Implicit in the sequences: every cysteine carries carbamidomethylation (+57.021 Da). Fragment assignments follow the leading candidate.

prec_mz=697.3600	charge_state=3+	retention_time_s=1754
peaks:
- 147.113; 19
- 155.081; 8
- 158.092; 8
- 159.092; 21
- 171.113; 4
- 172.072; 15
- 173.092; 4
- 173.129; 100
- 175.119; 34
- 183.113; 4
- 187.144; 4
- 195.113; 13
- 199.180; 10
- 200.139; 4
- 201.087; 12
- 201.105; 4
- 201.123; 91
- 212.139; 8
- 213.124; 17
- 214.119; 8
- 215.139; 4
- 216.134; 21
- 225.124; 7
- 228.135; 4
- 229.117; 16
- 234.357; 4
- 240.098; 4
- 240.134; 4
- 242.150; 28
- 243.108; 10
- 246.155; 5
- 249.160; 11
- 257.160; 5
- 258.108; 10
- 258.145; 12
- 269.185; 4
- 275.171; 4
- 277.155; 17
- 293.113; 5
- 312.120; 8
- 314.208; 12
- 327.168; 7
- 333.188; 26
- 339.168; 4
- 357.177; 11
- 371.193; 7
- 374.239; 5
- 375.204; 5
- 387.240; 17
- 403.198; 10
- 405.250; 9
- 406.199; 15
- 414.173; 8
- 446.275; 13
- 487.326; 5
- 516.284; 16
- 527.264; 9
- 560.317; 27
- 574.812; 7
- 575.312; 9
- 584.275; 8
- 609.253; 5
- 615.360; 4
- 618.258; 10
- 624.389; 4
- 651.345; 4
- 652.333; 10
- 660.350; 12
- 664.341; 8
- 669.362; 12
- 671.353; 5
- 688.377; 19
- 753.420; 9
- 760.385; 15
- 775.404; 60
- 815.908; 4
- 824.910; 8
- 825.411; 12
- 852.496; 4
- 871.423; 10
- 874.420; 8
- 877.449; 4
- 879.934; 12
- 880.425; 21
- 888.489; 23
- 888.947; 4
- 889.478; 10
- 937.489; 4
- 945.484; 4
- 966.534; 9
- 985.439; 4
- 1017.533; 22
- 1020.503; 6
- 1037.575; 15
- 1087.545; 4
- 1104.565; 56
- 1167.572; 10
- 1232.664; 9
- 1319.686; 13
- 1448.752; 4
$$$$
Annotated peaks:
175.119  y1+
246.155  y2+
333.188  y3+
446.275  y4+
560.317  y5+
688.377  y6+
775.404  y7+
888.489  y8+
1017.533  y9+
1104.565  y10+
1232.664  y11+
1319.686  y12+
660.350  y12++
1448.752  y13+
760.385  y14++
824.910  y15++
888.947  y16++
945.484  y17++
201.123  b2+
314.208  b3+
158.092  y1-NH3+
671.353  y6-NH3+
1087.545  y10-NH3+
651.345  y12-H2O++
815.908  y15-H2O++
879.934  y16-H2O++
880.425  y16-NH3++
183.113  b2-H2O+
173.129  a2+
173.092  internal EA-CO
200.139  internal NI-CO
201.087  internal EA
216.134  internal SK
228.135  internal NI
240.098  internal QE-H2O
242.150  internal LQ
243.108  internal QN
258.108  internal QE
371.193  internal LQE
825.411  y15++ M+1
Match: SLLQEAESKSELSQNISAR (0.99)
Mods: none | Calculated monoisotopic mass: 2089.0651 Da | Mass error: -3.3 ppm | Explained intensity: 59% | Backbone bonds with an ion: 17 of 18 | Protein: WD repeat-containing protein 11 (WDR11, Q9BZH6) | Position in protein: 658-676

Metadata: Origin (species): Homo sapiens. The sample: material: lung tissue; clinical group: lung squamous cell carcinoma tumor; method: label-free LC-MS/MS, Q Exactive, basic reversed-phase fractionation; fraction: bRPLC fraction 12. The peptide ions were fragmented by HCD.